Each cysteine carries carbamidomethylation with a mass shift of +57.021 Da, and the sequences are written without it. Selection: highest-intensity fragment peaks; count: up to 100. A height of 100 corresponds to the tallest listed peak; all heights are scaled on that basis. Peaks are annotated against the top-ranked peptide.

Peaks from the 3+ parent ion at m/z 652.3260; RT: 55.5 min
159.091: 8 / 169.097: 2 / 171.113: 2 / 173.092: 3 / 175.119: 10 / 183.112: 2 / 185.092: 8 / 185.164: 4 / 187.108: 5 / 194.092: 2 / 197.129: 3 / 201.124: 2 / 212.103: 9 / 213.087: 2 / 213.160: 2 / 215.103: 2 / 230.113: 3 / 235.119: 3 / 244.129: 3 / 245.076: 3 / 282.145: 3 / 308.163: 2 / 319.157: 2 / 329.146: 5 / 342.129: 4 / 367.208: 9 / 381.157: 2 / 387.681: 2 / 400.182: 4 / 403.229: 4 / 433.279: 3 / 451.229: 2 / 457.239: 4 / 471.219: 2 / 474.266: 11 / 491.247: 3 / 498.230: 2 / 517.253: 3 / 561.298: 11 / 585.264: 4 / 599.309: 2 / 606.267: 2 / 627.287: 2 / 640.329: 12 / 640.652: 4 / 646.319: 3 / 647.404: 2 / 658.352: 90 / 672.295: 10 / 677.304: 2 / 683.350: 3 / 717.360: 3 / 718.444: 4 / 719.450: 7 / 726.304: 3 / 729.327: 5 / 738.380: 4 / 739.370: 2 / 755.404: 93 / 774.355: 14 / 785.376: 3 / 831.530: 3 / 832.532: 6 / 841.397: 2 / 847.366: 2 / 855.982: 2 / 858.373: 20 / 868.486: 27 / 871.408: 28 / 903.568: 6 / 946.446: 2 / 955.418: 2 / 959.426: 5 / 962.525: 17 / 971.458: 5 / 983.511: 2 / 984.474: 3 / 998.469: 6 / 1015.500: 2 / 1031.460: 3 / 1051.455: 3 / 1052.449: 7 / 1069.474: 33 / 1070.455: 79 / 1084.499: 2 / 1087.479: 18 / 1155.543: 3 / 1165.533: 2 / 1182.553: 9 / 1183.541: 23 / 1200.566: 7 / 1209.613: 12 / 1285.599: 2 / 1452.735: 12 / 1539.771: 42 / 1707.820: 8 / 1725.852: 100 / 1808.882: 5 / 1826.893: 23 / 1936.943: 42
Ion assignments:
159.091  Imm-W
175.119  y1
185.092  internal-PS
212.103  b2-H2O
213.087  b2-NH3
230.113  b2
245.076  internal-ED
282.145  internal-PPS
342.129  internal-PED
457.239  y4-NH3
474.266  y4
498.230  internal-RPED
517.253  internal-WSSR
561.298  y5
646.319  prec-H2O+++
658.352  y6
729.327  b6-NH3
738.380  y7-NH3
755.404  y7
868.486  y8
955.418  b8-NH3
983.511  y9
1069.474  b9-H2O
1070.455  b9-NH3
1087.479  b9
1182.553  b10-H2O
1183.541  b10-NH3
1200.566  b10
1209.613  y11
1452.735  y13
1539.771  y14
1725.852  y15
1808.882  y16-H2O
1826.893  y16
Ranked matches:
1. QTWSSRPEDLPPSPTTR 99%
Mods: none; Molecular formula: C84H131N25O29; Explained intensity: 67%; Bond coverage: 12 of 16; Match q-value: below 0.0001; Order taken from the database: S5-R6, P7-E8, P14-T16

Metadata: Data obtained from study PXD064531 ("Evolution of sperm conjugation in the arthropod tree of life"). Conditions of this sample: organism: Cuerna striata; material: spermatostyles (pooled from several males); extract: SDS-PAGE gel slice, in-gel tryptic digest; fraction: gel slice 2. The proteins had been digested by trypsin. Spectra were acquired on Orbitrap Fusion Lumos.